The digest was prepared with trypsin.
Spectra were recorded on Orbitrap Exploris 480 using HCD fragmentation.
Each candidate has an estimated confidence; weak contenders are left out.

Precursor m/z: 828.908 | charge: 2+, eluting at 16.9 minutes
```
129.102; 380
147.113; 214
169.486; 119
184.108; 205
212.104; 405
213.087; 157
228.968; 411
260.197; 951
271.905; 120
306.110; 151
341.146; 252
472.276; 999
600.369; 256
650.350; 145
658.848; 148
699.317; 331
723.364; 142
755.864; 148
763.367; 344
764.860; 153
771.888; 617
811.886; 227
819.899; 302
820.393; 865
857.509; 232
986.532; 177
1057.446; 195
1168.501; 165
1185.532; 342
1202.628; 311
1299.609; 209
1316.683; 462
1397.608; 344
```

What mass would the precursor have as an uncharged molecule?
M = (m/z − 1.00728) × 2 = 1655.801 Da.

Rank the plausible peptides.
NPENSEEEKKPDIK
Estimated confidence: very high

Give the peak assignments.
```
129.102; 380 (y(1)-H2O)
147.113; 214 (y(1))
169.486; 119 (unassigned)
184.108; 205 (a(2))
212.104; 405 (b(2))
213.087; 157 (int PD)
228.968; 411 (unassigned)
260.197; 951 (y(2))
271.905; 120 (unassigned)
306.110; 151 (unassigned)
341.146; 252 (b(3))
472.276; 999 (y(4))
600.369; 256 (y(5))
650.350; 145 (unassigned)
658.848; 148 (y(11) 2+)
699.317; 331 (b(12) 2+)
723.364; 142 (y(12) 2+)
755.864; 148 (b(13) 2+)
763.367; 344 (y(13)-NH3 2+)
764.860; 153 (unassigned)
771.888; 617 (y(13) 2+)
811.886; 227 (unassigned)
819.899; 302 (prec-H2O 2+)
820.393; 865 (prec-NH3 2+)
857.509; 232 (y(7))
986.532; 177 (unassigned)
1057.446; 195 (b(9))
1168.501; 165 (b(10)-NH3)
1185.532; 342 (b(10))
1202.628; 311 (y(10))
1299.609; 209 (unassigned)
1316.683; 462 (y(11))
1397.608; 344 (b(12))
```